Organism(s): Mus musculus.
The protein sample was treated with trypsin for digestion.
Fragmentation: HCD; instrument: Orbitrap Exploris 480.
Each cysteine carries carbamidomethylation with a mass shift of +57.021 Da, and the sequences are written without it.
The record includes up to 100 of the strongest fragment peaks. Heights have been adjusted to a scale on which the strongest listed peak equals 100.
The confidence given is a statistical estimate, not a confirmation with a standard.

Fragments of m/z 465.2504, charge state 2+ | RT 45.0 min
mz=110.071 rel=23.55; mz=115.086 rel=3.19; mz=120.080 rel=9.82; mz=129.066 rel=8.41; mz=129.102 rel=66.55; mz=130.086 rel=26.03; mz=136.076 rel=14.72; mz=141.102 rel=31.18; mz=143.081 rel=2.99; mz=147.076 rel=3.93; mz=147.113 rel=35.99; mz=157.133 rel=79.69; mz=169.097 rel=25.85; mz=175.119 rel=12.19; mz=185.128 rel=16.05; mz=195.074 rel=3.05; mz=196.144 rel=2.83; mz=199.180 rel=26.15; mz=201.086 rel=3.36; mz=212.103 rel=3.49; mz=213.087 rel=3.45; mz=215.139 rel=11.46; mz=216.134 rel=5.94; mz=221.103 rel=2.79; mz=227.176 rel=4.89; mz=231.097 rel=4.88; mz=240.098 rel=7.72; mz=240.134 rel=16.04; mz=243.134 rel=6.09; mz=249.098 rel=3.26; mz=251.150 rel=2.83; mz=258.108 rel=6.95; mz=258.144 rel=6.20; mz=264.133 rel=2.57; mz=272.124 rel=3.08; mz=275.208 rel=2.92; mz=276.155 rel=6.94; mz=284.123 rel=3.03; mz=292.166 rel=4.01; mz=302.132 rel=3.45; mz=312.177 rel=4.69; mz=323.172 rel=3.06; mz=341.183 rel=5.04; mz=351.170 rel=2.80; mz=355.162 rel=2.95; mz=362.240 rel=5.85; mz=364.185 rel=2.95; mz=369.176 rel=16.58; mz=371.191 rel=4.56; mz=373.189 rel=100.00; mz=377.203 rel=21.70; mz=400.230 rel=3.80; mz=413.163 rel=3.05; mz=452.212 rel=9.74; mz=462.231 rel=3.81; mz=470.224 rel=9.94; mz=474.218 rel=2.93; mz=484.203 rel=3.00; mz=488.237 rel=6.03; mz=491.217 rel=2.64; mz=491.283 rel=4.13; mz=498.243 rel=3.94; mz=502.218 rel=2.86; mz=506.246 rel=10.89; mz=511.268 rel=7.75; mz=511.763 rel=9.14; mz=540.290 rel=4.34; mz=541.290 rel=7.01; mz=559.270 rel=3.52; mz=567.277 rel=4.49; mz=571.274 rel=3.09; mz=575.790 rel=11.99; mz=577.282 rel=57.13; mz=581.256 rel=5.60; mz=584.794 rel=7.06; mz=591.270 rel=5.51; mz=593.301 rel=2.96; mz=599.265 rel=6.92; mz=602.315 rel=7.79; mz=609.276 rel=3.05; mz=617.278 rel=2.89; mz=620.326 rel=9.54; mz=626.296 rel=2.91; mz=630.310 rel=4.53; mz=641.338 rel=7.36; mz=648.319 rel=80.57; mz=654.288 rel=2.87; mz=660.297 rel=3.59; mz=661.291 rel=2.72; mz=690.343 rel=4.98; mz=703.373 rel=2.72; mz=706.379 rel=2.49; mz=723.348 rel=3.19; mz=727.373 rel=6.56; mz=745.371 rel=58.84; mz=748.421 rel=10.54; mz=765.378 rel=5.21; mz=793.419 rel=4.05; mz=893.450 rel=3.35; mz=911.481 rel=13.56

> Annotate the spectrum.
| m/z | ion |
|---|---|
| 147.113 | y1 +K |
| 276.155 | y2 +E |
| 377.203 | y3 +T |
| 506.246 | y4 +E |
| 577.282 | y5 +A |
| 648.319 | y6 +A |
| 745.371 | y7 +P |
| 373.189 | y7^2 |
| 185.128 | b2 +AL |
| 129.102 | y1-H2O |
| 130.086 | y1-NH3 |
| 258.144 | y2-H2O |
| 488.237 | y4-H2O |
| 559.270 | y5-H2O |
| 630.310 | y6-H2O |
| 364.185 | y7-H2O^2 |
| 765.378 | b8-H2O |
| 157.133 | a2 |
| 115.086 | int(AA-CO) |
| 141.102 | int(PA-CO) |
| 143.081 | int(AA) |
| 169.097 | int(PA) |
| 201.086 | int(AE) |
| 213.087 | int(ET-H2O) |
| 231.097 | int(ET) |
| 240.134 | int(PAA) |
| 272.124 | int(AAE) |
| 284.123 | int(AET-H2O) |
| 302.132 | int(AET) |
| 369.176 | int(PAAE) |
| 470.224 | int(PAAET) |
| 599.265 | int(PAAETE) |

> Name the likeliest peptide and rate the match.
ALPAAETEK
Assignment confidence: very strong

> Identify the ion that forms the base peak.
You are looking at y7^2 at m/z 373.189, which corresponds to the last 7 residues (PAAETEK), charge 2+.

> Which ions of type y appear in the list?
y1, y2, y3, y4, y5, y6 and y7.